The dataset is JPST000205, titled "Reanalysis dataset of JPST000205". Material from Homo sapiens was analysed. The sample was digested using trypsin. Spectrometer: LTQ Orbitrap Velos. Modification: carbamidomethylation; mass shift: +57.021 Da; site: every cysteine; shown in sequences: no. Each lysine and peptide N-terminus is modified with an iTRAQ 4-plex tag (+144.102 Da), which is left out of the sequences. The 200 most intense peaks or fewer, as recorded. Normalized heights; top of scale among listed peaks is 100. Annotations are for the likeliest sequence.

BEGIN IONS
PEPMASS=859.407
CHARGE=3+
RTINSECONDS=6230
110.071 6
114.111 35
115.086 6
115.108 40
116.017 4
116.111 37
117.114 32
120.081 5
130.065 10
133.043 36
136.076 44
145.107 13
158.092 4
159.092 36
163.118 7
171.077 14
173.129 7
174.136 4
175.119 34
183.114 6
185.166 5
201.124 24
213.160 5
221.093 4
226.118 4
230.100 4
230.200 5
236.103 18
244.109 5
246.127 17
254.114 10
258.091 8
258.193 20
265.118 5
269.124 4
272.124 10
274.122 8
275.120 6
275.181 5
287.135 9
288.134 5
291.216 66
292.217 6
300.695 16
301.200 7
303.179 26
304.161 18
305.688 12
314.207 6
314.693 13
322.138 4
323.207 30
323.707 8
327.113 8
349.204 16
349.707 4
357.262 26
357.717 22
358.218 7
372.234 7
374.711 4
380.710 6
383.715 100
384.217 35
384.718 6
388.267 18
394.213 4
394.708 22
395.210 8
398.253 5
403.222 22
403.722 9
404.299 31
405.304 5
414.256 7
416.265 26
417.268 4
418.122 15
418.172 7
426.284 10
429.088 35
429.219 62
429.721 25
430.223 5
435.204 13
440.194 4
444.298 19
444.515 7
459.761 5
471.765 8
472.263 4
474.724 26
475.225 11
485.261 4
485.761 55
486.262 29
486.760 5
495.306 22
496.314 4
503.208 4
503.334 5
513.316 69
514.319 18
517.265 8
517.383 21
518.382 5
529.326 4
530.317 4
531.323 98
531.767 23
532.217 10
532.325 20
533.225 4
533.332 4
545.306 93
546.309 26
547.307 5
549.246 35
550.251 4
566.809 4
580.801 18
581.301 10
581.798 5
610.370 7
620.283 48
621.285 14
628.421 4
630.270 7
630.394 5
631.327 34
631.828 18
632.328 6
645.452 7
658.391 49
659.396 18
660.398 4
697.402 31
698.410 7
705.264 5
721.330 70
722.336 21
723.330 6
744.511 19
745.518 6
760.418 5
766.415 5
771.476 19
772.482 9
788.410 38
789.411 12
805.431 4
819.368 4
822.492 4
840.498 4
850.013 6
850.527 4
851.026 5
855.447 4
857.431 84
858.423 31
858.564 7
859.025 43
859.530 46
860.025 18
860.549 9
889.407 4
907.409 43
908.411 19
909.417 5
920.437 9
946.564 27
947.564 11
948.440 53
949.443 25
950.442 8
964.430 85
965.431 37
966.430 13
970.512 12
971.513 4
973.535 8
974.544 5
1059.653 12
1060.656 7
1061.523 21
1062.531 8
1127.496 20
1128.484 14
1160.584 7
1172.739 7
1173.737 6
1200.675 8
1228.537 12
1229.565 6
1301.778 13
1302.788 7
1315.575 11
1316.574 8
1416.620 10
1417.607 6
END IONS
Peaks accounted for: 175.119 y1 +R; 304.161 y2 +E; 435.204 y3 +M; 549.246 y4 +N; 620.283 y5 +A; 721.330 y6 +T; 907.409 y7 +W; 964.430 y8 +G; 1127.496 y9 +Y; 1228.537 y10 +T; 1315.575 y11 +S; 1416.620 y12 +T; 258.193 b1 +L; 357.262 b2 +V; 444.298 b3 +S; 531.323 b4 +S; 788.410 b6 +PC; 948.440 b7 +C; 1061.523 b8 +I; 1160.584 b9 +V; 158.092 y1-NH3; 287.135 y2-NH3; 418.172 y3-NH3; 532.217 y4-NH3; 426.284 b3-H2O; 513.316 b4-H2O; 610.370 b5-H2O; 230.200 a1; 503.334 a4; 760.418 a6; 254.114 int(SSP-H2O); 272.124 int(SSP); 314.207 int(IVT); 322.138 int(TYG); 418.122 int(PCC); 533.225 int(CCIV); 630.270 int(PCCIV); 133.043 immonium C(cam); 136.076 immonium Y; 159.092 immonium W; 114.111 tag reporter; 115.108 tag reporter; 116.111 tag reporter; 117.114 tag reporter; 514.319 b4-H2O M+1; 532.325 b4 M+1; 533.332 b4 M+2; 550.251 y4 M+1; 621.285 y5 M+1; 722.336 y6 M+1; 789.411 b6 M+1; 908.411 y7 M+1; 909.417 y7 M+2; 949.443 b7 M+1; 950.442 b7 M+2; 965.431 y8 M+1; 966.430 y8 M+2; 1062.531 b8 M+1; 1316.574 y11 M+1
Proposed peptides:
  LVSSPCCIVTSTYGWTANMER [almost certain, 99%]
Modified residues: only the fixed ones
Bonds covered: 19 of 20
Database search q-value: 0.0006
Organism: Homo sapiens